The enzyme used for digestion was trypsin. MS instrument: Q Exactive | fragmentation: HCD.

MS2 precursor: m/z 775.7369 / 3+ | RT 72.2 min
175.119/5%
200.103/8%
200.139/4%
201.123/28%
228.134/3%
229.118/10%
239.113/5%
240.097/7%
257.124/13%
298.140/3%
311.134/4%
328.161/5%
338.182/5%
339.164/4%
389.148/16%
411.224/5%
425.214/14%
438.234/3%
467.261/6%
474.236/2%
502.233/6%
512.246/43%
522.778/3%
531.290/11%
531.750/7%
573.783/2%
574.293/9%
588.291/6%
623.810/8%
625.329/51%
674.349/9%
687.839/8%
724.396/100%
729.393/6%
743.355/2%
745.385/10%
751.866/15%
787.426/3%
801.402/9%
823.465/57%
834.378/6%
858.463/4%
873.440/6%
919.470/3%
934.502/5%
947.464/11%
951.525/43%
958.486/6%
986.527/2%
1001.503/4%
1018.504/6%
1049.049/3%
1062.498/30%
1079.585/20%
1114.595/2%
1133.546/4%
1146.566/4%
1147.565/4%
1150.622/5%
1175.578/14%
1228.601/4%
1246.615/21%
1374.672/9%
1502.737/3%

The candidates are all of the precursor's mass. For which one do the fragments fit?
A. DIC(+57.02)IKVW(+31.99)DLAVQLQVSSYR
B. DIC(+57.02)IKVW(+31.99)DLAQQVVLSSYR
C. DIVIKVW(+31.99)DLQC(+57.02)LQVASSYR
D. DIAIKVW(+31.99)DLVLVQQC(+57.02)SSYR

B, i.e. DIC(+57.02)IKVW(+31.99)DLAQQVVLSSYR. How many b and y ions match? 19 for A, 28 for B, 7 for C and 7 for D.

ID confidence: probable, 90%
Matched peaks:
724.396  y6
823.465  y7
625.329  y5
951.525  y8
512.246  y4
1062.498  b8
201.123  a2
1246.615  b10
1079.585  y9
389.148  b3
751.866  b12++
425.214  y3
1175.578  b9
257.124  internal QQ
947.464  b7
531.290  y9-H2O++
229.118  b2
1374.672  b11
801.402  b13++
623.810  b10++
200.103  internal AQ
687.839  b11++
531.750  b8++
502.233  b4
588.291  b9++
729.393  b6
467.261  y8-H2O++
934.502  y8-NH3
175.119  y1
338.182  y2
1150.622  y10
328.161  internal AQQ
1228.601  b10-H2O
200.139  internal QV-CO
1049.049  y17++
228.134  internal QV
919.470  a7
1502.737  b12
474.236  b7++
743.355  b12-NH3++